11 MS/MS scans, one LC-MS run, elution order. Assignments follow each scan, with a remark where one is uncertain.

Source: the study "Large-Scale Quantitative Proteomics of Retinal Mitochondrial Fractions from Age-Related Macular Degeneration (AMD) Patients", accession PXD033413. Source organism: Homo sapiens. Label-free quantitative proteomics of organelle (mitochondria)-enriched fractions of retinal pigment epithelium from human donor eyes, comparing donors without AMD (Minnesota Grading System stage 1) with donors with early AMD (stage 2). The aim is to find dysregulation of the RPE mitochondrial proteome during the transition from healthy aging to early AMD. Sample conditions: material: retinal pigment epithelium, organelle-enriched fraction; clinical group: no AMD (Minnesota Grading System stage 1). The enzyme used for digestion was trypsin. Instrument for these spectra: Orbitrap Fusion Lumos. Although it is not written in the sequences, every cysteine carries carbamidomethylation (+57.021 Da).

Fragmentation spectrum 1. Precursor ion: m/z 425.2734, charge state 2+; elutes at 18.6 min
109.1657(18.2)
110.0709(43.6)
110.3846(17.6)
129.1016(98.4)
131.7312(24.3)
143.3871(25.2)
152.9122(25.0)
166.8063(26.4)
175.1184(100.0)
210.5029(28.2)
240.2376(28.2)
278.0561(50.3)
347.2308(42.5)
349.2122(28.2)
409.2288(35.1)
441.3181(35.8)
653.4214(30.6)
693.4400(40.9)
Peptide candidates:
* KPPRPVR (tentative)
Peak annotations:
109.1657(18.2) ?
110.0709(43.6) ?
110.3846(17.6) ?
129.1016(98.4) ?
131.7312(24.3) ?
143.3871(25.2) ?
152.9122(25.0) ?
166.8063(26.4) ?
175.1184(100.0) y1
210.5029(28.2) ?
240.2376(28.2) ?
278.0561(50.3) ?
347.2308(42.5) ?
349.2122(28.2) ?
409.2288(35.1) ?
441.3181(35.8) ?
653.4214(30.6) ?
693.4400(40.9) ?

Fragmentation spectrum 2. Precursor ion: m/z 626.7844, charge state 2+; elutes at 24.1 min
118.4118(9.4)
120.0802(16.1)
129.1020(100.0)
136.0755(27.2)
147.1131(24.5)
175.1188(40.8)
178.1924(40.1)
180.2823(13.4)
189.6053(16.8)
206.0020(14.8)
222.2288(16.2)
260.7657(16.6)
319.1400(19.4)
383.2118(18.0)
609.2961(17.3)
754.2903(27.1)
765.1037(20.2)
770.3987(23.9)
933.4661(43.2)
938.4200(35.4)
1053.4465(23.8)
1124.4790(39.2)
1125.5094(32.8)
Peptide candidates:
* KADALSMDNCK (firm)
Modifications: only the fixed ones
Elemental formula: C49H85N15O19S2
Monoisotopic mass: 1251.5588 Da
Cleavages seen: 5 of 10
Protein match: DnaJ homolog subfamily B member 14 (DNAJB14, Q8TBM8)
Order not fixed by the main ion series: A4-L5, S6-C10
Peak annotations:
118.4118(9.4) ?
120.0802(16.1) ?
129.1020(100.0) y1-H2O
136.0755(27.2) ?
147.1131(24.5) y1
175.1188(40.8) ?
178.1924(40.1) ?
180.2823(13.4) ?
189.6053(16.8) ?
206.0020(14.8) ?
222.2288(16.2) ?
260.7657(16.6) ?
319.1400(19.4) ?
383.2118(18.0) ?
609.2961(17.3) ?
754.2903(27.1) y6
765.1037(20.2) ?
770.3987(23.9) ?
933.4661(43.2) ?
938.4200(35.4) y8
1053.4465(23.8) y9
1124.4790(39.2) y10
1125.5094(32.8) ?

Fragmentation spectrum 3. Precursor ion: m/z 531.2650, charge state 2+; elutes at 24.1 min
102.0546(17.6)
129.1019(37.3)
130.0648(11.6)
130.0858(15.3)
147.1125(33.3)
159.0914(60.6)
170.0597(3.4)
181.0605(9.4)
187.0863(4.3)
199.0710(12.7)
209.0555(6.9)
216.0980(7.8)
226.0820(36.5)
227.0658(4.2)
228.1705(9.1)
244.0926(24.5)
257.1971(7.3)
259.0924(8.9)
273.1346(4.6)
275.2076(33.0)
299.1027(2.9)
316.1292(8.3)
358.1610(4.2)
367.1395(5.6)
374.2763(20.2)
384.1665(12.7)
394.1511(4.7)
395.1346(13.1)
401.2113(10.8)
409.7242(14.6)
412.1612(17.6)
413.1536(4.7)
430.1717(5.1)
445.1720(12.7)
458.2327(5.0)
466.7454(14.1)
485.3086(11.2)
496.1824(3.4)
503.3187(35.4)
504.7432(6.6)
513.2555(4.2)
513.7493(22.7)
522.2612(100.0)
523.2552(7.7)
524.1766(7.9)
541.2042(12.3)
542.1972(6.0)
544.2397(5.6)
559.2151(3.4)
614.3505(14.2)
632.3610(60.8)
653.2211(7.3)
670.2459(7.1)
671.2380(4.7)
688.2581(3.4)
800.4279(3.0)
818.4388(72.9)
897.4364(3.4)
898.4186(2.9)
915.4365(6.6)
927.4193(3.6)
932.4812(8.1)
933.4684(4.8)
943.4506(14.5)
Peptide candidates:
* ENWEEVKK (firm)
Modifications: none
Elemental formula: C47H72N12O16
Monoisotopic mass: 1060.5189 Da
Cleavages seen: 7 of 7
Protein match: Retinoid isomerohydrolase (RPE65, Q16518)
Order not fixed by the main ion series: none
Peak annotations:
102.0546(17.6) a1
129.1019(37.3) y1-H2O
130.0648(11.6) ?
130.0858(15.3) y1-NH3
147.1125(33.3) y1
159.0914(60.6) immonium W
170.0597(3.4) ?
181.0605(9.4) ?
187.0863(4.3) ?
199.0710(12.7) ?
209.0555(6.9) ?
216.0980(7.8) a2
226.0820(36.5) b2-H2O
227.0658(4.2) b2-NH3
228.1705(9.1) VK internal
244.0926(24.5) b2
257.1971(7.3) y2-H2O
259.0924(8.9) EE internal
273.1346(4.6) ?
275.2076(33.0) y2
299.1027(2.9) ?
316.1292(8.3) WE internal
358.1610(4.2) EEV internal
367.1395(5.6) ?
374.2763(20.2) y3
384.1665(12.7) ?
394.1511(4.7) ?
395.1346(13.1) ?
401.2113(10.8) y6-NH3^2
409.7242(14.6) y6^2
412.1612(17.6) b3-H2O
413.1536(4.7) ?
430.1717(5.1) b3
445.1720(12.7) WEE internal
458.2327(5.0) y7-NH3^2
466.7454(14.1) y7^2
485.3086(11.2) y4-H2O
496.1824(3.4) ?
503.3187(35.4) y4
504.7432(6.6) ?
513.2555(4.2) ?
513.7493(22.7) ?
522.2612(100.0) precursor-H2O^2
523.2552(7.7) ?
524.1766(7.9) ?
541.2042(12.3) b4-H2O
542.1972(6.0) ?
544.2397(5.6) WEEV internal
559.2151(3.4) b4
614.3505(14.2) y5-H2O
632.3610(60.8) y5
653.2211(7.3) ?
670.2459(7.1) b5-H2O
671.2380(4.7) ?
688.2581(3.4) b5
800.4279(3.0) y6-H2O
818.4388(72.9) y6
897.4364(3.4) ?
898.4186(2.9) ?
915.4365(6.6) ?
927.4193(3.6) ?
932.4812(8.1) y7
933.4684(4.8) ?
943.4506(14.5) ?

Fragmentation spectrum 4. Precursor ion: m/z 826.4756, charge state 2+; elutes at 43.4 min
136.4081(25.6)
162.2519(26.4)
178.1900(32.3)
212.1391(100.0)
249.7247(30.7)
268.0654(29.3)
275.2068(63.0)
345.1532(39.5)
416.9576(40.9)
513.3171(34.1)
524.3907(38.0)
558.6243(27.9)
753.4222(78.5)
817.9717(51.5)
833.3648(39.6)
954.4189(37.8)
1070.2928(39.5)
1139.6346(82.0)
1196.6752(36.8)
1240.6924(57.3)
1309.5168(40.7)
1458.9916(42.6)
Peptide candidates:
* RNSDLLLLVDTHKK (good)
Modifications: none
Elemental formula: C72H126N22O22
Monoisotopic mass: 1650.9417 Da
Cleavages seen: 4 of 13
Protein match: Protein GOLM2 (GOLM2, Q6P4E1)
Order not fixed by the main ion series: R1-D10
Peak annotations:
136.4081(25.6) ?
162.2519(26.4) ?
178.1900(32.3) ?
212.1391(100.0) ?
249.7247(30.7) ?
268.0654(29.3) ?
275.2068(63.0) y2
345.1532(39.5) ?
416.9576(40.9) ?
513.3171(34.1) y4
524.3907(38.0) ?
558.6243(27.9) ?
753.4222(78.5) b13^2
817.9717(51.5) precursor-NH3^2
833.3648(39.6) ?
954.4189(37.8) ?
1070.2928(39.5) ?
1139.6346(82.0) b10
1196.6752(36.8) ?
1240.6924(57.3) b11
1309.5168(40.7) ?
1458.9916(42.6) ?

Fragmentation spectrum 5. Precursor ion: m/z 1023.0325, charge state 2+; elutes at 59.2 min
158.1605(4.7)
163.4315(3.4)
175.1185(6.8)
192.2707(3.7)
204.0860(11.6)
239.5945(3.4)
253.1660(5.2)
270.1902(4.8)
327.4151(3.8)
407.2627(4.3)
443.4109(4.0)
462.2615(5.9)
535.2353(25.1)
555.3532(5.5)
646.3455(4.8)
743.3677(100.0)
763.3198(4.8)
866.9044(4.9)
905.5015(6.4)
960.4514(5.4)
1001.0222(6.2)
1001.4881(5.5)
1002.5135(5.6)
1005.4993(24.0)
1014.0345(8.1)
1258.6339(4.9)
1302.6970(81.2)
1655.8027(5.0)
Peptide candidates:
* LRETQDPTAQSLAASLSTR (tentative)
Peak annotations:
158.1605(4.7) ?
163.4315(3.4) ?
175.1185(6.8) y1
192.2707(3.7) ?
204.0860(11.6) ?
239.5945(3.4) ?
253.1660(5.2) b2-NH3
270.1902(4.8) b2
327.4151(3.8) ?
407.2627(4.3) ?
443.4109(4.0) ?
462.2615(5.9) ?
535.2353(25.1) ?
555.3532(5.5) ?
646.3455(4.8) ?
743.3677(100.0) b6
763.3198(4.8) ?
866.9044(4.9) ?
905.5015(6.4) y9
960.4514(5.4) ?
1001.0222(6.2) ?
1001.4881(5.5) ?
1002.5135(5.6) ?
1005.4993(24.0) ?
1014.0345(8.1) precursor-H2O^2
1258.6339(4.9) ?
1302.6970(81.2) y13
1655.8027(5.0) ?

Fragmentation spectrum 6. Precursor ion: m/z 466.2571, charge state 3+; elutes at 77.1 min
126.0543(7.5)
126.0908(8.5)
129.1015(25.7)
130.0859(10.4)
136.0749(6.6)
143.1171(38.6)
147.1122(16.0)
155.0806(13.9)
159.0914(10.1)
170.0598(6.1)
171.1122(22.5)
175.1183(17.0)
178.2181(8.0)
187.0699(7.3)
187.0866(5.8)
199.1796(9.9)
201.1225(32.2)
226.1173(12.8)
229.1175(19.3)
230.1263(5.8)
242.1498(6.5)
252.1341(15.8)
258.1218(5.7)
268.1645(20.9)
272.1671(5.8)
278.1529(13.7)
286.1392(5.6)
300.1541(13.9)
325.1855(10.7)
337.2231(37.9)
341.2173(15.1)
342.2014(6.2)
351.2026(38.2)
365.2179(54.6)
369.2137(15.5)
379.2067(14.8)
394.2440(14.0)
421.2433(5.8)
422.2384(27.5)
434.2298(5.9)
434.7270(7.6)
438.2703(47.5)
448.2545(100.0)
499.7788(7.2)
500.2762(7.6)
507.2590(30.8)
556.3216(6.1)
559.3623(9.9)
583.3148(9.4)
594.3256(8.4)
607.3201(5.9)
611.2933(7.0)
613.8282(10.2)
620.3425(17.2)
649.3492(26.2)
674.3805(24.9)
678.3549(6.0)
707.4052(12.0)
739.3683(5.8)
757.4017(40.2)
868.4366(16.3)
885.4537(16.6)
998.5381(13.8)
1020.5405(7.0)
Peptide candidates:
* VADLLQHITQMK (firm)
Modifications: none
Elemental formula: C61H105N17O18S
Monoisotopic mass: 1395.7544 Da
Cleavages seen: 10 of 11
Order not fixed by the main ion series: T9-Q10
Peak annotations:
126.0543(7.5) ?
126.0908(8.5) ?
129.1015(25.7) y1-H2O
130.0859(10.4) y1-NH3
136.0749(6.6) ?
143.1171(38.6) a2
147.1122(16.0) y1
155.0806(13.9) ?
159.0914(10.1) ?
170.0598(6.1) ?
171.1122(22.5) b2
175.1183(17.0) ?
178.2181(8.0) ?
187.0699(7.3) ?
187.0866(5.8) ?
199.1796(9.9) ?
201.1225(32.2) ?
226.1173(12.8) ?
229.1175(19.3) ?
230.1263(5.8) ?
242.1498(6.5) ?
252.1341(15.8) ?
258.1218(5.7) ?
268.1645(20.9) ?
272.1671(5.8) ?
278.1529(13.7) y2
286.1392(5.6) b3
300.1541(13.9) ADL internal
325.1855(10.7) ?
337.2231(37.9) ?
341.2173(15.1) ?
342.2014(6.2) DLL internal
351.2026(38.2) ?
365.2179(54.6) ?
369.2137(15.5) ?
379.2067(14.8) y6^2
394.2440(14.0) ?
421.2433(5.8) ?
422.2384(27.5) ?
434.2298(5.9) y7-H2O^2
434.7270(7.6) y7-NH3^2
438.2703(47.5) ?
448.2545(100.0) ?
499.7788(7.2) y8^2
500.2762(7.6) y8^2 iso1
507.2590(30.8) y4
556.3216(6.1) y9^2
559.3623(9.9) ?
583.3148(9.4) ?
594.3256(8.4) ?
607.3201(5.9) ?
611.2933(7.0) ?
613.8282(10.2) y10^2
620.3425(17.2) y5
649.3492(26.2) y11^2
674.3805(24.9) ?
678.3549(6.0) ?
707.4052(12.0) ?
739.3683(5.8) ?
757.4017(40.2) y6
868.4366(16.3) y7-NH3
885.4537(16.6) y7
998.5381(13.8) y8
1020.5405(7.0) ?

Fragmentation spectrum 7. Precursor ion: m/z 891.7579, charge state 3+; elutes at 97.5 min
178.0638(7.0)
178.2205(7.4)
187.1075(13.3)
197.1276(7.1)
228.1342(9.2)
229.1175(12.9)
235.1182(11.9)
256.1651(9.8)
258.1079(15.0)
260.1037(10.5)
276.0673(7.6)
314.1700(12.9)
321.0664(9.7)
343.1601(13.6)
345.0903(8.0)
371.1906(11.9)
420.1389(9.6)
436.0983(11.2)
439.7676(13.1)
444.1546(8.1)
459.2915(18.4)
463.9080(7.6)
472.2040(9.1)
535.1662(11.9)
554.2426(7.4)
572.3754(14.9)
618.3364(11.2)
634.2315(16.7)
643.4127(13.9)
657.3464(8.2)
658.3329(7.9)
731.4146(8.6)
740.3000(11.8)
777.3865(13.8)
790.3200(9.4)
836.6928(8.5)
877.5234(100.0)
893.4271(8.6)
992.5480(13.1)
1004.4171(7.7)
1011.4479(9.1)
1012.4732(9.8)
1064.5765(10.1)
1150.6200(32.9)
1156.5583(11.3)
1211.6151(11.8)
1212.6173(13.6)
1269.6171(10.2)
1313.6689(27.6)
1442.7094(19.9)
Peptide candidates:
* AALDCCVVDVQEYSADPHAIAGALK (firm)
Modifications: only the fixed ones
Elemental formula: C114H181N31O39S2
Monoisotopic mass: 2672.2574 Da
Cleavages seen: 11 of 24
Protein match: Rho GTPase-activating protein 44 (ARHGAP44, Q17R89)
Order not fixed by the main ion series: A1-L3, C5-V7, V8-D9, V10-E12, S14-A15, P17-H18, A21-K25
Peak annotations:
178.0638(7.0) ?
178.2205(7.4) ?
187.1075(13.3) ?
197.1276(7.1) ?
228.1342(9.2) VQ internal
229.1175(12.9) LD internal
235.1182(11.9) PH internal
256.1651(9.8) b3
258.1079(15.0) QE internal
260.1037(10.5) CV internal
276.0673(7.6) ?
314.1700(12.9) VVD internal
321.0664(9.7) CC internal
343.1601(13.6) DVQ internal
345.0903(8.0) ?
371.1906(11.9) b4
420.1389(9.6) CCV internal
436.0983(11.2) ?
439.7676(13.1) ?
444.1546(8.1) ?
459.2915(18.4) y5
463.9080(7.6) ?
472.2040(9.1) DVQE internal
535.1662(11.9) DCCV internal
554.2426(7.4) ?
572.3754(14.9) y6
618.3364(11.2) ?
634.2315(16.7) ?
643.4127(13.9) y7
657.3464(8.2) y13^2
658.3329(7.9) ?
731.4146(8.6) ?
740.3000(11.8) ?
777.3865(13.8) y15-NH3^2
790.3200(9.4) b7
836.6928(8.5) ?
877.5234(100.0) y9
893.4271(8.6) ?
992.5480(13.1) y10
1004.4171(7.7) b9
1011.4479(9.1) ?
1012.4732(9.8) ?
1064.5765(10.1) ?
1150.6200(32.9) y12
1156.5583(11.3) ?
1211.6151(11.8) ?
1212.6173(13.6) ?
1269.6171(10.2) ?
1313.6689(27.6) ?
1442.7094(19.9) ?

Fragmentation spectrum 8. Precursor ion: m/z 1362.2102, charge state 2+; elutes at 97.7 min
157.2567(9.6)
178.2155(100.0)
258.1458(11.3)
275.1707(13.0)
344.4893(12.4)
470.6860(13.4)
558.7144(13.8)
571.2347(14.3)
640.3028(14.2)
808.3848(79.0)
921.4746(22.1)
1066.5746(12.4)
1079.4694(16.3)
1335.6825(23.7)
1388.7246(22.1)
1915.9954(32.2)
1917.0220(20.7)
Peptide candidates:
* LVQQTILCHQNPVTGLLPASYDQK (tentative)
Peak annotations:
157.2567(9.6) ?
178.2155(100.0) ?
258.1458(11.3) y2-NH3
275.1707(13.0) y2
344.4893(12.4) ?
470.6860(13.4) ?
558.7144(13.8) ?
571.2347(14.3) ?
640.3028(14.2) y5
808.3848(79.0) y7
921.4746(22.1) y8
1066.5746(12.4) ?
1079.4694(16.3) ?
1335.6825(23.7) b11
1388.7246(22.1) y13
1915.9954(32.2) ?
1917.0220(20.7) ?

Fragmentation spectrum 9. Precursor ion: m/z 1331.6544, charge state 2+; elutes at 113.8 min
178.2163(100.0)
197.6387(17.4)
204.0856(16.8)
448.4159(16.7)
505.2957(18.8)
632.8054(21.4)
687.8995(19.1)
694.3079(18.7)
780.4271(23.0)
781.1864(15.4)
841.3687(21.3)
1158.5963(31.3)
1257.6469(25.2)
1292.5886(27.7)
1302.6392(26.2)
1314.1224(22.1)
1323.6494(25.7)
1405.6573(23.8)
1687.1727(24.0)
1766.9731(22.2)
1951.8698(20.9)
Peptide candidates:
* (-17.03)-QVMNTHFNSLHIVNTYGAFGSITK (good)
Modifications: cyclisation to pyroglutamate on the N-terminus
Elemental formula: C120H180N32O35S
Monoisotopic mass: 2661.3010 Da
Cleavages seen: 7 of 23
Protein match: Lipase maturation factor 1 (LMF1, Q96S06)
Order not fixed by the main ion series: Q1-H6, N8-H11, N14-Y16, G17-F19, G20-K24
Peak annotations:
178.2163(100.0) ?
197.6387(17.4) ?
204.0856(16.8) ?
448.4159(16.7) ?
505.2957(18.8) y5
632.8054(21.4) ?
687.8995(19.1) ?
694.3079(18.7) b6
780.4271(23.0) y8
781.1864(15.4) ?
841.3687(21.3) b7
1158.5963(31.3) y11
1257.6469(25.2) y12
1292.5886(27.7) b11
1302.6392(26.2) ?
1314.1224(22.1) ?
1323.6494(25.7) ?
1405.6573(23.8) b12
1687.1727(24.0) ?
1766.9731(22.2) ?
1951.8698(20.9) ?

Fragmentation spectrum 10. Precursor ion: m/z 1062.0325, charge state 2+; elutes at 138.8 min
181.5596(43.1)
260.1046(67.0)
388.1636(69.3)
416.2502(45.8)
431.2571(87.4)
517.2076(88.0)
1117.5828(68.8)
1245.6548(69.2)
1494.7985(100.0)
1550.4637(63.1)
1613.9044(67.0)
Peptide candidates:
* MQQEITFQQVMSQIANVK (good)
Modifications: none
Elemental formula: C91H151N25O29S2
Monoisotopic mass: 2122.0551 Da
Cleavages seen: 6 of 17
Protein match: Mitochondrial calcium uniporter regulator 1 (MCUR1, Q96AQ8)
Order not fixed by the main ion series: M1-Q2, I5-F7, Q9-I14, A15-K18
Peak annotations:
181.5596(43.1) ?
260.1046(67.0) b2
388.1636(69.3) b3
416.2502(45.8) ?
431.2571(87.4) y4
517.2076(88.0) b4
1117.5828(68.8) y10
1245.6548(69.2) y11
1494.7985(100.0) ?
1550.4637(63.1) ?
1613.9044(67.0) ?

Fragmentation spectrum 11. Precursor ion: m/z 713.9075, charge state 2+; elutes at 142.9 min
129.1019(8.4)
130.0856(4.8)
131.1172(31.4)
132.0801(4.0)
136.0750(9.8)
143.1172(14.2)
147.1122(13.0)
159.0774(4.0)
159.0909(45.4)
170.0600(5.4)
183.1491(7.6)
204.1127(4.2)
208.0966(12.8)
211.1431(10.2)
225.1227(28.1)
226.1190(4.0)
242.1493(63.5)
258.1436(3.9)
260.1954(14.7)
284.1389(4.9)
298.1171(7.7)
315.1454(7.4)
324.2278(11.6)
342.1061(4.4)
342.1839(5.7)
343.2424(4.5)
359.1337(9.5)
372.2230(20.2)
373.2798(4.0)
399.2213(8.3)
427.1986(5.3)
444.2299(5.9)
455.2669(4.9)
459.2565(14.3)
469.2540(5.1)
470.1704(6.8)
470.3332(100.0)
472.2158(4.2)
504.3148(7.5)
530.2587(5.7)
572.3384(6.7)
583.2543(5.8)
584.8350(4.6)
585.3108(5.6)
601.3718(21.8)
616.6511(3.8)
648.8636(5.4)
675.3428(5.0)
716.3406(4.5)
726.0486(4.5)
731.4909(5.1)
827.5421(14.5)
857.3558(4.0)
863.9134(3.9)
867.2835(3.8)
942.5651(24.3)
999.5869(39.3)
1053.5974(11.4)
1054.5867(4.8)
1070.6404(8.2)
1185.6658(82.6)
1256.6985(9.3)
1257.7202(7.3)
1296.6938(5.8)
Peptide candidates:
* LQWGDILMPLLK (firm)
Modifications: none
Elemental formula: C68H111N15O16S
Monoisotopic mass: 1425.8054 Da
Cleavages seen: 9 of 11
Protein match: Glucoside xylosyltransferase 1 (GXYLT1, Q4G148)
Order not fixed by the main ion series: L1-Q2
Peak annotations:
129.1019(8.4) y1-H2O
130.0856(4.8) y1-NH3
131.1172(31.4) ?
132.0801(4.0) ?
136.0750(9.8) ?
143.1172(14.2) ?
147.1122(13.0) y1
159.0774(4.0) ?
159.0909(45.4) immonium W
170.0600(5.4) ?
183.1491(7.6) PL-CO internal
204.1127(4.2) ?
208.0966(12.8) ?
211.1431(10.2) PL internal
225.1227(28.1) b2-NH3
226.1190(4.0) ?
242.1493(63.5) b2
258.1436(3.9) ?
260.1954(14.7) y2
284.1389(4.9) ?
298.1171(7.7) ?
315.1454(7.4) QW internal
324.2278(11.6) PLL internal
342.1061(4.4) ?
342.1839(5.7) LMP internal
343.2424(4.5) ?
359.1337(9.5) WGD internal
372.2230(20.2) ?
373.2798(4.0) y3
399.2213(8.3) GDIL internal
427.1986(5.3) ?
444.2299(5.9) ?
455.2669(4.9) ILMP internal
459.2565(14.3) ?
469.2540(5.1) ?
470.1704(6.8) ?
470.3332(100.0) y4
472.2158(4.2) WGDI internal
504.3148(7.5) ?
530.2587(5.7) ?
572.3384(6.7) ?
583.2543(5.8) b5-NH3
584.8350(4.6) ?
585.3108(5.6) ?
601.3718(21.8) y5
616.6511(3.8) ?
648.8636(5.4) ?
675.3428(5.0) ?
716.3406(4.5) ?
726.0486(4.5) ?
731.4909(5.1) ?
827.5421(14.5) y7
857.3558(4.0) ?
863.9134(3.9) ?
867.2835(3.8) ?
942.5651(24.3) y8
999.5869(39.3) y9
1053.5974(11.4) ?
1054.5867(4.8) ?
1070.6404(8.2) ?
1185.6658(82.6) y10
1256.6985(9.3) ?
1257.7202(7.3) ?
1296.6938(5.8) y11-NH3